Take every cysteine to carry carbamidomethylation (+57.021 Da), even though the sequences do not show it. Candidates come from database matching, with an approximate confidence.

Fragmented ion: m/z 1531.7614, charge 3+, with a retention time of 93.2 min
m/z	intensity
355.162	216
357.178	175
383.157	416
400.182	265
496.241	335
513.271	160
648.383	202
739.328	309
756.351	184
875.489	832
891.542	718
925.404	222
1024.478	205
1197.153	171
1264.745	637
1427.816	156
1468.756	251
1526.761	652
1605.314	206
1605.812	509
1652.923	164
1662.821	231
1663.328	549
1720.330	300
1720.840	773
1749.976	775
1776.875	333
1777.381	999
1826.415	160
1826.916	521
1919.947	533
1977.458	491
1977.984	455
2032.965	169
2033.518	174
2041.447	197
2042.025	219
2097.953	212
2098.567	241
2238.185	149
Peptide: QDGVLQDWVIDDCIGNWWRPNFEPPQYPYIPAHITKPK
Match confidence: fairly high, 90%
Alternative assignments: none
Modified residues: only the fixed ones
Formula: C214H306N54O58S
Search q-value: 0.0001
Protein match: Cleavage and polyadenylation specificity factor subunit 5 (NUDT21, O43809)
Residues: 132-169
Measured neutral mass: 4592.262 Da
Residues the ladder does not order: Q1-V4, Q6-D7, C13-I14, G15-W18, R19-E23, P25-Q26, P28-I30, P31-K38
Peak identities:
m/z 357.178: internal-LQD
m/z 383.157: b4-NH3
m/z 400.182: b4
m/z 496.241: b5-NH3
m/z 513.271: b5
m/z 648.383: internal-PAHITK
m/z 739.328: b7-NH3
m/z 756.351: b7
m/z 875.489: y15^2
m/z 891.542: y8
m/z 925.404: b8-NH3
m/z 1024.478: b9-NH3
m/z 1197.153: y20^2
m/z 1264.745: y11
m/z 1427.816: y12
m/z 1468.756: y24^2
m/z 1605.314: y26^2
m/z 1605.812: y26^2 iso1
m/z 1652.923: y14
m/z 1662.821: y27^2
m/z 1663.328: y27^2 iso1
m/z 1720.330: y28^2
m/z 1720.840: y28^2 iso1
m/z 1749.976: y15
m/z 1776.875: y29^2
m/z 1777.381: y29^2 iso1
m/z 1826.415: y30^2
m/z 1826.916: y30^2 iso1

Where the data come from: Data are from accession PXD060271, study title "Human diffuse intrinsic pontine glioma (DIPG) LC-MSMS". Species of origin: Homo sapiens. Recorded for this sample: material: cells; extract: anti-Flag immunoprecipitation. The proteins underwent trypsin digestion. Instrument: Q Exactive HF, HCD.